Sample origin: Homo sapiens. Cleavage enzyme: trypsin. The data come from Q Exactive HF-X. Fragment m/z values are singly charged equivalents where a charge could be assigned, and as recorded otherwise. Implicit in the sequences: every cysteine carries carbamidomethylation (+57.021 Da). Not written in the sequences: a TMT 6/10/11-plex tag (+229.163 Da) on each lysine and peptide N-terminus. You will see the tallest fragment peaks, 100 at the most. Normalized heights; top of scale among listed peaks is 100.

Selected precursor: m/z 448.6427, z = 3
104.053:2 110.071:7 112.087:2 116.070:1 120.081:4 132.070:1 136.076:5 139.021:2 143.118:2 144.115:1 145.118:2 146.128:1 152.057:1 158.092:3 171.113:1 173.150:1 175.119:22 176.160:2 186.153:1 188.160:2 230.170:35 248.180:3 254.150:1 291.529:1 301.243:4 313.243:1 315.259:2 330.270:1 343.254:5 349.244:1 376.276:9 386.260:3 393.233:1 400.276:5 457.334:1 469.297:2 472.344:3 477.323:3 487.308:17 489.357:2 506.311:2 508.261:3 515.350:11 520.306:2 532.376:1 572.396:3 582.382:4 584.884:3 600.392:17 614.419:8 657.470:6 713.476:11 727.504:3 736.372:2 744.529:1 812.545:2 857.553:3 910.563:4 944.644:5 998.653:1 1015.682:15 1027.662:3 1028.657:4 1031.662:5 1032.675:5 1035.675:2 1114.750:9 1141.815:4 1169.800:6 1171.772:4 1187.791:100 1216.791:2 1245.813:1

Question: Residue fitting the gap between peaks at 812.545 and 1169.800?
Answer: Gap of 357.255 observed, consistent with residue mass 357.258 for lysine (K) with a TMT 6/10/11-plex tag.

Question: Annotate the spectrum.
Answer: 112.09: imm(R-NH3), 158.09: y1-NH3, 175.12: y1, 230.17: tag ion, 301.24: a1, 400.28: b2, 469.30: b3-H2O, 487.31: b3, 515.35: y2-NH3, 532.38: y2, 572.40: a4, 582.38: b4-H2O, 600.39: b4, 614.42: y3-NH3, 713.48: b5, 727.50: y4-NH3, 744.53: y4, 812.55: b6, 944.64: y6, 998.65: y7-NH3, 1015.68: y7, 1169.80: b7

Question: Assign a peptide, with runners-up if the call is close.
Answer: VASLLVKR (99%)